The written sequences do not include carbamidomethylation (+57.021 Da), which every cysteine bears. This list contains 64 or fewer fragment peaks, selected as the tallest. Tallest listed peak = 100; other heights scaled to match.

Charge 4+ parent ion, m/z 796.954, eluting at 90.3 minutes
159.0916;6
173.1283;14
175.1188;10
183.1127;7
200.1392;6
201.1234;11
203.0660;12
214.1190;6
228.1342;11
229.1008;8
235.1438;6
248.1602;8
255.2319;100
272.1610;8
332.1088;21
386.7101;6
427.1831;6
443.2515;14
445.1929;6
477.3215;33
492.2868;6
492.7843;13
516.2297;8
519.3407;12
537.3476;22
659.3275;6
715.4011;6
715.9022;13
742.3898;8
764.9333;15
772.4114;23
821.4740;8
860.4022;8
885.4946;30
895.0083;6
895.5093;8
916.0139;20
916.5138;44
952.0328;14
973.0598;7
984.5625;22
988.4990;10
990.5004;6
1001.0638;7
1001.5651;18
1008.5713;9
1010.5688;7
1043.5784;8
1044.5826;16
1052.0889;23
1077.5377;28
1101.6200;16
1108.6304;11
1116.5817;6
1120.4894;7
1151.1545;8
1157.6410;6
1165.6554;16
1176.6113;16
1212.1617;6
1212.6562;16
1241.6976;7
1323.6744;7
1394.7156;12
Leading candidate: NYRPQILVLSGLPNTRPVLVDLAYMLTK (prob. 90%)
Modifications: none
Formula: C146H242N38O39S
Calculated mass: 3183.7842 Da
Intensity explained: 24%
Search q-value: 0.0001
Taxon: Drosophila melanogaster
Precursor neutral mass: 3183.787 Da
Annotation: b7 (885.4946), b6 (772.4114), b8 (984.5625), y16^2 (916.0139), b18-NH3^2 (1001.5651), y19^2 (1044.5826), b17-NH3^2 (952.0328), b7^2 (443.2515), b8^2 (492.7843), y2 (248.1602), b11 (1241.6976), y18^2 (1001.0638), b6^2 (386.7101), y4 (492.2868), b5 (659.3275)

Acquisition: Organism: Drosophila melanogaster. Ovaries lysed in SDS, acetone precipitated, urea denatured, reduced, alkylated, trypsin digested; biotinylated peptides enriched on streptavidin beads and eluted with acetonitrile/TFA; label-free LC-MS/MS on Orbitrap Eclipse. The sample: material: ovary; genotype: transgenic Zucchini-TurboID; treatment: bait: Zucchini-TurboID; extract: streptavidin-enriched biotinylated peptides. Digest: trypsin. Measured on Orbitrap Eclipse (HCD).